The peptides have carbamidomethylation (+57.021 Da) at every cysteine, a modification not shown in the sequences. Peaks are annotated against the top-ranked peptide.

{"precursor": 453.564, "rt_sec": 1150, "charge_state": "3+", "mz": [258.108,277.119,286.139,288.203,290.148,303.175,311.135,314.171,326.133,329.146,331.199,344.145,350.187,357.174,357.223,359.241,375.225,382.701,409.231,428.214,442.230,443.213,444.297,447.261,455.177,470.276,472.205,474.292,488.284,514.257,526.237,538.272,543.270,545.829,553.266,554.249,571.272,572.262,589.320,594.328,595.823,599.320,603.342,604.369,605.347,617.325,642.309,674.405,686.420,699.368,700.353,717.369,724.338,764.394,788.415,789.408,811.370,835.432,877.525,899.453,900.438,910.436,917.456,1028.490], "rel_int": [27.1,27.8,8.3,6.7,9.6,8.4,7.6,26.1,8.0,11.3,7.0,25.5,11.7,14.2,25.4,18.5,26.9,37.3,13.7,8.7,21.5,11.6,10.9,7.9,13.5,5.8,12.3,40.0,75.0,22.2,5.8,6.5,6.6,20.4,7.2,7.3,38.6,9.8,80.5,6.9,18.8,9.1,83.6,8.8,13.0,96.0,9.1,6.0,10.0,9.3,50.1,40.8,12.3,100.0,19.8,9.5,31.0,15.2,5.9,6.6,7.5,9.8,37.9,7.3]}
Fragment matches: int. QEA-H2O 311.135; b3 314.171; int. DVE-H2O 326.133; int. QEA 329.146; int. DVE 344.145; y6-H2O++ 350.187; y3 375.225; int. VQEA 428.214; b4 442.230; int. DVEV 443.213; int. QDVE 472.205; y4 474.292; y9-H2O++ 514.257; b5-H2O 553.266; b5-NH3 554.249; b5 571.272; y5 589.320; b6 642.309; y6-H2O 699.368; y6-NH3 700.353; y7 788.415; y8-H2O 899.453; y8-NH3 900.438; y8 917.456; y9-NH3 1028.490
Leading candidate: DVVQEAQDVEVK
Confidence in the match: high
Lower-ranked matches: none
Modified residues: none | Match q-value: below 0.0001 | Species: Myxococcus xanthus | Precursor neutral mass: 1357.670 Da | Stretches of unproven order: D1-V3, E10-K12

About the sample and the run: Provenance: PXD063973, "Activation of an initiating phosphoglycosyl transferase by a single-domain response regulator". Sample organism: Myxococcus xanthus DK 1622. Conditions of this sample: strain: DK1622 background; material: cells. The enzyme used for digestion was trypsin. The fragmentation method was HCD, and the measurements were made on Orbitrap Exploris 480.